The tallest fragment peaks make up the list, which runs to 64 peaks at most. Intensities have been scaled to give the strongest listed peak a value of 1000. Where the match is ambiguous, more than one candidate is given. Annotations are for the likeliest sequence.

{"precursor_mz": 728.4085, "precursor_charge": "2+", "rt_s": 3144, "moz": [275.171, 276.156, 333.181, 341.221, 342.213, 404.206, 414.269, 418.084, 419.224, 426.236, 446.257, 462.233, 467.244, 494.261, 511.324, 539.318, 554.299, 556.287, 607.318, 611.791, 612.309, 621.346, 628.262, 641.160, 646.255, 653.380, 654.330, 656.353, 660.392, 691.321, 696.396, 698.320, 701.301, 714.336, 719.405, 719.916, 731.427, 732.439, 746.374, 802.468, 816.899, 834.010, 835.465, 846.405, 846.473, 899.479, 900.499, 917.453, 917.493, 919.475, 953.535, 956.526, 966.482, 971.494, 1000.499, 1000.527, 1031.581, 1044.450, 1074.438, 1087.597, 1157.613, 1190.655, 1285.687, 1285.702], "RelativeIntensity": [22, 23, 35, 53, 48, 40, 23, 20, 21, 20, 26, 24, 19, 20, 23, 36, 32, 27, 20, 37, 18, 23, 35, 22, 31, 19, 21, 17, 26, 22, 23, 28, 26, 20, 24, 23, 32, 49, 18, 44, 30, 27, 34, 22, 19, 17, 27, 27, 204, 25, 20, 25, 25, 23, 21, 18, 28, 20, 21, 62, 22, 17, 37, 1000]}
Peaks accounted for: 276.156 [y2+], 333.181 [y3+], 426.236 [b5+], 446.257 [y4+], 511.324 [a6+], 539.318 [b6+], 660.392 [y6+], 719.405 [parent-H2O++], 731.427 [y7+], 802.468 [y8+], 899.479 [y9-H2O+], 917.493 [y9+], 1087.597 [y11+], 1285.702 [y13+]
Interpretation: AVPTGLN(deam)AATLIGEK
Confidence: 99%
Elemental formula: C64H110N16O22 | Calculated monoisotopic mass: 1454.7981 Da | Precursor error: +3.0 ppm | Share of listed intensity explained: 55% | Backbone bonds with an ion: 10 of 14 | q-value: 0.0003 | Stretches of unproven order: A1-V2, P3-T4, T10-L11, E14-K15

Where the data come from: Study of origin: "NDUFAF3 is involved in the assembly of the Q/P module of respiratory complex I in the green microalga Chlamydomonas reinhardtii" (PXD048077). Sample species: Chlamydomonas reinhardtii. Experimental condition: material: purified mitochondria; extract: immunoprecipitation eluate. The digest was prepared with trypsin. Instrument | Q Exactive.